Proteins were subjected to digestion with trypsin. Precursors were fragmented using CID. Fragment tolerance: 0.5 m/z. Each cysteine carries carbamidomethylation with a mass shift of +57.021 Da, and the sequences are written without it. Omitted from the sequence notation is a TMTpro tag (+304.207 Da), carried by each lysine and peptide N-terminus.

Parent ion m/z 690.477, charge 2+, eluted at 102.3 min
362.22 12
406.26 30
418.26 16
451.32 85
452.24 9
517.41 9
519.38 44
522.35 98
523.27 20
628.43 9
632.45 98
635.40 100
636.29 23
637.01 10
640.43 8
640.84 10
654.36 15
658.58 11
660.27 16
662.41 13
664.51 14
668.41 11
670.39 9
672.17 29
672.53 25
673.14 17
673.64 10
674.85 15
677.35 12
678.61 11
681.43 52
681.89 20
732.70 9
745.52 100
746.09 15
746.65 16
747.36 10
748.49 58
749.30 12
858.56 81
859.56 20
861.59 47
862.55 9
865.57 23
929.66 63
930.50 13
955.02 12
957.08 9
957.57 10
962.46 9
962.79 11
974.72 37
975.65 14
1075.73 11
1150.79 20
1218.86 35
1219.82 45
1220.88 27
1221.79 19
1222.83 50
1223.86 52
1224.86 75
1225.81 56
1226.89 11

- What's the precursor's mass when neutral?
  Take the m/z, subtract 1.00728, multiply what remains by 2, and you get 1378.939 Da.

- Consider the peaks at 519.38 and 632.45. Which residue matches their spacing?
  The gap is 113.07, which matches leucine or isoleucine (L/I), residue mass 113.08.

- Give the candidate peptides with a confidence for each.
  TLLLLAK (confident, 99%)

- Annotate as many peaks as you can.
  {"406.26": "b1", "451.32": "y1", "452.24": "y1 isotope", "519.38": "b2", "522.35": "y2", "523.27": "y2 isotope", "632.45": "b3", "635.40": "y3", "636.29": "y3 isotope", "681.43": "parent-H2O++", "745.52": "b4", "748.49": "y4", "749.30": "y4 isotope", "858.56": "b5", "859.56": "b5 isotope", "861.59": "y5", "862.55": "y5 isotope", "929.66": "b6", "930.50": "b6 isotope", "974.72": "y6", "975.65": "y6 isotope"}

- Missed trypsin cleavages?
  No.

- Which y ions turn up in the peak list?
  y1, y2, y3, y4, y5 and y6.